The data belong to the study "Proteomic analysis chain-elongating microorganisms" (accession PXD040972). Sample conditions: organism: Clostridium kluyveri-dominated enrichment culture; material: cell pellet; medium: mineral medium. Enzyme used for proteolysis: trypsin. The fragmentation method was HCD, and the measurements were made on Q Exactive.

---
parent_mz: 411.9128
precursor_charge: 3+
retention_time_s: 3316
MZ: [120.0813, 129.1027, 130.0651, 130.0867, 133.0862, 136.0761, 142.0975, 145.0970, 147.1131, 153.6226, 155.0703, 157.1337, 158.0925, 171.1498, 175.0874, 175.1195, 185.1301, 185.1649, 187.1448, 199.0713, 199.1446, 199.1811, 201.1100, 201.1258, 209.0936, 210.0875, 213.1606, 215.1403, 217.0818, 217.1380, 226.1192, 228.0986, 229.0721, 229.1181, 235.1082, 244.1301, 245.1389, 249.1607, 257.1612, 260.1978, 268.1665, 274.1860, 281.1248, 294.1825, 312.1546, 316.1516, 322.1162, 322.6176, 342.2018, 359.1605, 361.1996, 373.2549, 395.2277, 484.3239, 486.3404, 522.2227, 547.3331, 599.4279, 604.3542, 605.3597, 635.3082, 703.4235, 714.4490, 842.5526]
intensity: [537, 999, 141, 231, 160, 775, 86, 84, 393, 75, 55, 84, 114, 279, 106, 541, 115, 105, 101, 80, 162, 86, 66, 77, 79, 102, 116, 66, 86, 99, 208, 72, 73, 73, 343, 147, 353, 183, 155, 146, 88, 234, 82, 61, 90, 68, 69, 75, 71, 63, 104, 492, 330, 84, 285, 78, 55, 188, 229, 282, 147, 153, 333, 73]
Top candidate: LYDKDIIVVR, probability 99%
Chemical formula: C57H96N14O16 | Calculated monoisotopic mass: 1232.7129 Da | Precursor error: +3.0 ppm | Bonds covered: 7 of 9 | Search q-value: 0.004 | Precursor neutral mass: 1232.717 Da | Order not shown by the fragments: L1-D3
Peak assignments:
Y immonium: 136.0761
y1-NH3: 158.0925
y1: 175.1195
a2: 249.1607
y2-NH3: 257.1612
y2: 274.1860
int. DII: 342.2018
y3: 373.2549
y4: 486.3404
int. YDKD: 522.2227
y5: 599.4279
b5: 635.3082
y6: 714.4490
y7: 842.5526